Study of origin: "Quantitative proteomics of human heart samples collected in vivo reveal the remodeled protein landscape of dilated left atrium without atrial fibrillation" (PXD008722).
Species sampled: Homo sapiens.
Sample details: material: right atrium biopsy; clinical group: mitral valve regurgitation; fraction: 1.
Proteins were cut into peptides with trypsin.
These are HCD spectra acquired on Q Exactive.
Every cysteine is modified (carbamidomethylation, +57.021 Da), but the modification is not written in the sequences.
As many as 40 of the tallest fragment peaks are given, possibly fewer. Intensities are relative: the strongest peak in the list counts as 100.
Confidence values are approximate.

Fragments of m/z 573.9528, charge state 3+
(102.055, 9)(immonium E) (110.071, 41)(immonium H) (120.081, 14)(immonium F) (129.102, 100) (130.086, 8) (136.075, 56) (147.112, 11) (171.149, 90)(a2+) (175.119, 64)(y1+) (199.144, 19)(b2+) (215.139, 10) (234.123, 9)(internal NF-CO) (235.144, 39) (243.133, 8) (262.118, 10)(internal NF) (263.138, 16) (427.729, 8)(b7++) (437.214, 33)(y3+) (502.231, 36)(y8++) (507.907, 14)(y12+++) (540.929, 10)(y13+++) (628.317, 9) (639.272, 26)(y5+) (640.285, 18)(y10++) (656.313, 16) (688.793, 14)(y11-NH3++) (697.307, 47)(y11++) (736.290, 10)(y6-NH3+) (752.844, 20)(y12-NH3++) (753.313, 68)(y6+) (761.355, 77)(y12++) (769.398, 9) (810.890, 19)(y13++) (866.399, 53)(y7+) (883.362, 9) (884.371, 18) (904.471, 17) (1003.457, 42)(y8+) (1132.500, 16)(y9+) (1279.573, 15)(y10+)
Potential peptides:
  VVKNFEHLNSDFDR - confident
PTMs: none
Formula: C76H114N22O24
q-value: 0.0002
Source protein: NADP-dependent malic enzyme (ME1, P48163)
Neutral mass: 1718.837 Da
Residues the ladder does not order: S10-D11, F12-D13